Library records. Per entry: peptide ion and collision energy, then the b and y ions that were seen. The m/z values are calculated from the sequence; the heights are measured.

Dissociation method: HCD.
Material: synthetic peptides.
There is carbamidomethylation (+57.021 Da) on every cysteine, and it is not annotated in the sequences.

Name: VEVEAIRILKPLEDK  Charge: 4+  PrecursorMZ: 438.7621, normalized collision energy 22
(147.113 2%) <y1+> | (229.118 26%) <b2+> | (262.140 5%) <y2+> | (301.163 6%) <y5++> | (328.187 1%) <b3+>
(365.211 1%) <y6++> | (371.233 1%) <y9+++> | (391.182 1%) <y3+> | (399.229 1%) <b7++> | (408.927 1%) <y10+++>
(416.927 1%) <b11+++> | (421.753 1%) <y7++> | (432.606 2%) <y11+++> | (454.622 1%) <b12+++> | (455.771 1%) <b8++>
(457.229 1%) <b4+> | (475.621 8%) <y12+++> | (478.295 1%) <y8++> | (497.636 1%) <b13+++> | (504.266 1%) <y4+>
(508.643 100%) <y13+++> | (512.313 1%) <b9++> | (528.266 1%) <b5+> | (535.979 1%) <b14+++> | (551.658 31%) <y14+++>
(556.345 1%) <y9++> | (576.361 1%) <b10++> | (601.319 6%) <y5+> | (612.887 1%) <y10++> | (648.406 10%) <y11++>
(712.927 9%) <y12++> | (729.414 1%) <y6+> | (762.461 1%) <y13++> | (842.498 1%) <y7+> | (910.536 1%) <b8+>
(1023.620 1%) <b9+>

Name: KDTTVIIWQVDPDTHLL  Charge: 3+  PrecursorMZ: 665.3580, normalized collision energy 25
(132.102 83%) <y1+> | (242.150 6%) <y4++> | (244.129 10%) <b2+> | (245.186 69%) <y2+> | (345.177 4%) <b3+>
(348.190 31%) <y6++> | (382.245 5%) <y3+> | (386.234 6%) <b7++> | (405.703 11%) <y7++> | (479.274 27%) <b8++>
(483.293 7%) <y4+> | (519.267 6%) <y9++> | (543.303 48%) <b9++> | (545.293 30%) <b5+> | (592.837 6%) <b10++>
(612.306 26%) <y10++> | (658.377 54%) <b6+> | (695.372 89%) <y6+> | (771.461 100%) <b7+> | (810.399 63%) <y7+>
(875.972 82%) <y15++> | (909.468 58%) <y8+> | (931.986 72%) <b16++> | (957.540 32%) <b8+> | (1037.526 14%) <y9+>
(1085.599 44%) <b9+>

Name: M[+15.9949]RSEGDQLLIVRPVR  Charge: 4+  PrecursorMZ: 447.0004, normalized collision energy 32
(175.119 11%) <y1+> | (196.092 1%) <b3++> | (260.613 1%) <b4++> | (264.174 1%) <y4++> | (284.864 1%) <y7+++>
(289.124 1%) <b5++> | (304.144 2%) <b2+> | (313.708 13%) <y5++> | (346.637 8%) <b6++> | (370.250 52%) <y6++>
(371.240 10%) <y3+> | (391.176 2%) <b3+> | (410.666 2%) <b7++> | (426.793 100%) <y7++> | (467.208 2%) <b8++>
(483.335 64%) <y8++> | (520.218 8%) <b4+> | (546.653 1%) <y14+++> | (547.364 25%) <y9++> | (577.240 9%) <b5+>
(604.877 4%) <y10++> | (626.410 1%) <y5+> | (633.388 4%) <y11++> | (692.267 16%) <b6+> | (739.494 1%) <y6+>
(820.325 12%) <b7+> | (933.409 1%) <b8+> | (965.662 1%) <y8+>

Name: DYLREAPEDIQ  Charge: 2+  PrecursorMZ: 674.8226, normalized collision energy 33
(147.076 21%) <y1+> | (260.160 5%) <y2+> | (279.098 8%) <b2+> | (339.166 1%) <b5++> | (374.685 3%) <b6++>
(375.187 1%) <y3+> | (392.182 1%) <b3+> | (423.211 4%) <b7++> | (487.733 3%) <b8++> | (545.246 6%) <b9++>
(548.283 5%) <b4+> | (601.283 3%) <y5+> | (601.788 1%) <b10++> | (677.325 8%) <b5+> | (748.362 45%) <b6+>
(845.415 1%) <b7+> | (957.464 1%) <y8+> | (974.458 13%) <b8+> | (1070.548 1%) <y9+> | (1089.485 100%) <b9+>
(1202.569 10%) <b10+>

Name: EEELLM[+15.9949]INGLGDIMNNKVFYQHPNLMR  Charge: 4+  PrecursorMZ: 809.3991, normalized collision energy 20
(175.119 36%) <y1+> | (259.092 97%) <b2+> | (388.135 100%) <b3+> | (448.232 30%) <y7++> | (501.219 74%) <b4+>
(614.303 85%) <b5+> | (630.339 37%) <y5+> | (693.008 52%) <y17+++> | (749.710 54%) <y19+++> | (761.339 44%) <b6+>
(825.419 66%) <y21+++> | (869.086 57%) <b22+++> | (952.985 59%) <y15++> | (1039.009 51%) <y17++> | (1124.062 55%) <y19++>

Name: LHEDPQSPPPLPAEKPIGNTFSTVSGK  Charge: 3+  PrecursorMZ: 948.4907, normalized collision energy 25
(147.113 6%) <y1+> | (251.150 60%) <b2+> | (291.166 11%) <y3+> | (380.193 27%) <b3+> | (495.220 78%) <b4+>
(604.320 15%) <y12++> | (606.306 10%) <b11++> | (654.833 12%) <b12++> | (668.367 10%) <y13++> | (720.331 15%) <b6+>
(807.363 60%) <b7+> | (816.933 57%) <y16++> | (904.416 9%) <b8+> | (940.473 19%) <y9+> | (970.528 17%) <y19++>
(1019.054 100%) <y20++> | (1062.570 21%) <y21++> | (1126.600 10%) <y22++> | (1175.126 87%) <y23++> | (1207.632 71%) <y12+>
(1211.605 39%) <b11+> | (1227.619 52%) <b23++> | (1232.640 31%) <y24++> | (1297.161 53%) <y25++> | (1508.738 17%) <b14+>